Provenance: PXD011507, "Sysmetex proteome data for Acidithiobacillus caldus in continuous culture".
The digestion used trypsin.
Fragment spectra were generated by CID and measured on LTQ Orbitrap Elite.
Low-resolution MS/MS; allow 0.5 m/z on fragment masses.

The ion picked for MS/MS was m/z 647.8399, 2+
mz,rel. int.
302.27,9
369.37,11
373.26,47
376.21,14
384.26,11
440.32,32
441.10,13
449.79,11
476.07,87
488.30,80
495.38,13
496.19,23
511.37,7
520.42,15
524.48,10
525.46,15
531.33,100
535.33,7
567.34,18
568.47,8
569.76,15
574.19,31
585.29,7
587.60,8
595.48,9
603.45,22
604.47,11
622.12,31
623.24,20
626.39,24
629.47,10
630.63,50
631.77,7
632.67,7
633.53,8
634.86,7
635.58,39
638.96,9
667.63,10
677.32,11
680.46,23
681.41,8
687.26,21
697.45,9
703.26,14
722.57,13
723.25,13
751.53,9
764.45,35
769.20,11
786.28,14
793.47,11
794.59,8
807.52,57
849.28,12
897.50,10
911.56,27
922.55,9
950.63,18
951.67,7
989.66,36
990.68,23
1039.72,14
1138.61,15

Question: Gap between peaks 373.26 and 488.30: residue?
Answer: Delta = 115.04; match: aspartate (D) (residue mass 115.03).

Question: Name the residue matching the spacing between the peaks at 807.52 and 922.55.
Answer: gap=115.03; residue=aspartate (D); residue mass=115.03

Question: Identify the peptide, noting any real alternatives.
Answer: (carb)-LVQFIYDPEK - 90%

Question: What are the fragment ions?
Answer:
  373.26 y3
  384.26 b3
  488.30 y4
  511.37 y8-H2O(2+)
  520.42 y8(2+)
  531.33 b4
  626.39 b5-H2O
  638.96 prec-H2O(2+)
  764.45 y6
  807.52 b6
  911.56 y7
  922.55 b7
  1138.61 y9

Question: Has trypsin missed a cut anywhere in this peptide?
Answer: Missed cleavages: none.

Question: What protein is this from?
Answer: Sulfur oxidation c-type cytochrome SoxX (BAE27_09490, A0A1E7YLZ6), residues 88 to 97.